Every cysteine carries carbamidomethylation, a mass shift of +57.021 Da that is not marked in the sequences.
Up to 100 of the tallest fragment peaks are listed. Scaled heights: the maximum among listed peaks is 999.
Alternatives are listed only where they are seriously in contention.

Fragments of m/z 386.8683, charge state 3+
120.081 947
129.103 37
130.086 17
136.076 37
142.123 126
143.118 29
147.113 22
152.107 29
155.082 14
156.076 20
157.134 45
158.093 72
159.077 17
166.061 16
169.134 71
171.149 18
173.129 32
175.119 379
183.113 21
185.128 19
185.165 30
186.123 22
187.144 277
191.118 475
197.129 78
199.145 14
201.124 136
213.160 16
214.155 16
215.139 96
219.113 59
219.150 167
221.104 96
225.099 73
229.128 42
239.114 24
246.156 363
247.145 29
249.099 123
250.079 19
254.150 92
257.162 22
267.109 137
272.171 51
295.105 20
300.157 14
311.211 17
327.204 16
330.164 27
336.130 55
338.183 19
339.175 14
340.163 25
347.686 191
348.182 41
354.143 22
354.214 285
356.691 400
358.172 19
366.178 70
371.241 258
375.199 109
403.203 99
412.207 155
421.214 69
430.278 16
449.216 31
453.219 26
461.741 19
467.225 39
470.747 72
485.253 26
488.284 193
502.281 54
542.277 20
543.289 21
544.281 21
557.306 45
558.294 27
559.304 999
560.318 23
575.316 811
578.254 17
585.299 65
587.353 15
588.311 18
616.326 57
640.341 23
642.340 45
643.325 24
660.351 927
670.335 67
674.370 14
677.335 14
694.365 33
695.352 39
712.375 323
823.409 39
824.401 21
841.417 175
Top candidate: AFVEHSLEAR
P(correct): 99%
Molecular formula: C51H79N15O16; Theoretical neutral mass: 1157.5829 Da; Precursor error: +0.1 ppm; Matched intensity: 57%; Precursor neutral mass: 1157.583 Da
Identified fragments: 120.081 immonium F, 158.093 y1-NH3+, 173.129 int. SL-CO, 175.119 y1+, 183.113 int. SL-H2O, 191.118 a2+, 201.124 int. SL, 219.113 b2+, 219.150 int. FV-CO, 225.099 int. HS, 229.128 y2-NH3+, 239.114 int. EH-CO, 246.156 y2+, 247.145 int. FV, 249.099 int. EH-H2O, 267.109 int. EH, 330.164 int. SLE, 336.130 int. EHS-H2O, 338.183 int. HSL, 347.686 y6-H2O++, 354.143 int. EHS, 356.691 y6++, 358.172 y3-NH3+, 366.178 int. VEH, 375.199 y3+, 412.207 y7-H2O++, 421.214 y7++, 461.741 y8-H2O++, 467.225 int. EHSL, 470.747 y8++, 488.284 y4+, 544.281 y9++, 557.306 y5-H2O+, 558.294 y5-NH3+, 575.316 y5+, 694.365 y6-H2O+, 695.352 y6-NH3+, 712.375 y6+, 823.409 y7-H2O+, 841.417 y7+
Another precursor seems to contribute: ITGMPVR [z=2] - 215.139 b2+, 371.241 y3+, 403.203 b4+, 502.281 y4+, 559.304 y5+, 660.351 y6+

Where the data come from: Sample organism: Moorella thermoacetica ATCC 39073. The sample: strain: ATCC 39073. The peptides result from digestion with trypsin. Precursors were fragmented using HCD; instrument: Orbitrap Fusion Lumos.